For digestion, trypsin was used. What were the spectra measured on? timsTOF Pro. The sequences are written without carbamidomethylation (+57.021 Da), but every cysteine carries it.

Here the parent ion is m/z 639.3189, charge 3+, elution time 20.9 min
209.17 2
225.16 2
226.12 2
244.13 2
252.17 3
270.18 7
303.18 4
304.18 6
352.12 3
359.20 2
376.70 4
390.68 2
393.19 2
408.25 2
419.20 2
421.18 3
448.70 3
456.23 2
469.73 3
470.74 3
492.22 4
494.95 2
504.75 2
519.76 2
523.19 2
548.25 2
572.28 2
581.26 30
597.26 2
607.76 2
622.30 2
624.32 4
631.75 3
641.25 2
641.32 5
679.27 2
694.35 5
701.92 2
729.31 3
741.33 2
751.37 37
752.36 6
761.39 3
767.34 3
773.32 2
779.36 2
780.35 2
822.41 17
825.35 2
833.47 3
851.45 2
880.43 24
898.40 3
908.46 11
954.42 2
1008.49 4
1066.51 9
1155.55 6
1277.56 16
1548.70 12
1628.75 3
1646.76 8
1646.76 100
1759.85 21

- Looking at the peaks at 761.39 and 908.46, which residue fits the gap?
  A residue mass of 147.07, that of phenylalanine (F), matches the observed gap of 147.07.

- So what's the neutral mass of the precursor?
  1914.935 Da, obtained as 3 × (m/z − 1.00728).

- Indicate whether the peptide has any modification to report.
  No reportable modification.

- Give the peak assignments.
  303.18 → y(2)
581.26 → y(4)
694.35 → y(5)
751.37 → y(6)
822.41 → y(7)
1008.49 → y(8)
504.75 → y(8)^2+
1155.55 → y(9)
1646.76 → y(14)
1759.85 → y(15)
880.43 → y(15)^2+
270.18 → b(3)
761.39 → b(8)
908.46 → b(9)
1628.75 → y(14)-H2O
252.17 → b(3)-H2O
421.18 → int. PADH
492.22 → int. PADHA

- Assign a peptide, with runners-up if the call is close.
  1. GVLPADHAFWAGLYDQR (almost certain)

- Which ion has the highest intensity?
  m/z 1646.76 is identified as y(14), representing the last 14 residues (PADHAFWAGLYDQR), charge 1+.

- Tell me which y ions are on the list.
  y2, y4, y5, y6, y7, y8, y9, y14 and y15.